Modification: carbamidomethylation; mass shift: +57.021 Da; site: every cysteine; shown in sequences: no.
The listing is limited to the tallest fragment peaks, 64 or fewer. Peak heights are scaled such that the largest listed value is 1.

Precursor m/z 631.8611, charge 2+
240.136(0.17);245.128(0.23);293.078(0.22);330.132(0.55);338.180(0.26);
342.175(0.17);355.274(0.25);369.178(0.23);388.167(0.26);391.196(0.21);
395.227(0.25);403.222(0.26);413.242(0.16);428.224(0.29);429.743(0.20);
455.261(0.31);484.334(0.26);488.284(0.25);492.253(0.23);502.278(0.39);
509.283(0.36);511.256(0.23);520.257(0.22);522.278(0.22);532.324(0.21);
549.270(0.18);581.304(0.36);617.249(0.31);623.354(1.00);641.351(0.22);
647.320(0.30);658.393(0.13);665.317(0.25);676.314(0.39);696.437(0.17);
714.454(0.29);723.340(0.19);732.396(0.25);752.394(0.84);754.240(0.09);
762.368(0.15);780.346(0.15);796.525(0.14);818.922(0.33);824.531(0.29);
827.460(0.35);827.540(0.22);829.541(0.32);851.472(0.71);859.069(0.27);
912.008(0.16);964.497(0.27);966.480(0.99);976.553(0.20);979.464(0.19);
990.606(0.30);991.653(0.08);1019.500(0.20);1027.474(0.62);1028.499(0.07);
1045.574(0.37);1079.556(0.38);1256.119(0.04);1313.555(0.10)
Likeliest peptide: TGNYLVNQLLK
Estimated confidence: probable
Molecular formula: C57H95N15O17
Calculated monoisotopic mass: 1261.7030 Da
Backbone bonds with an ion: 3 of 10
From protein: Putative NADH-flavin reductase (SAMN05444388_1088, A0A1M5R602)
Location: 16-26
Protein's organism: Flavobacterium johnsoniae
Precursor neutral mass: 1261.708 Da
Order taken from the database: T1-N3, V6-K11
Interpreted peaks:
| m/z | ion |
|---|---|
| 623.354 | precursor-17^2+ |
| 990.606 | y8 |
| 714.454 | y6 |
| 355.274 | y3-18 |
| 245.128 | a3 |
| 827.540 | y7 |
| 549.270 | b5 |
Likely also present: LALDVEIATYR, charge 2, m/z 632.35; its peaks: b4 413.242, b6 641.351, y6 752.394, y7 851.472

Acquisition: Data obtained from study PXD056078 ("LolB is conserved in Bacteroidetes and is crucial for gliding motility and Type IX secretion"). Sample source (organism): Flavobacterium johnsoniae. Digestion was done with trypsin. The mass spectrometer was timsTOF Pro.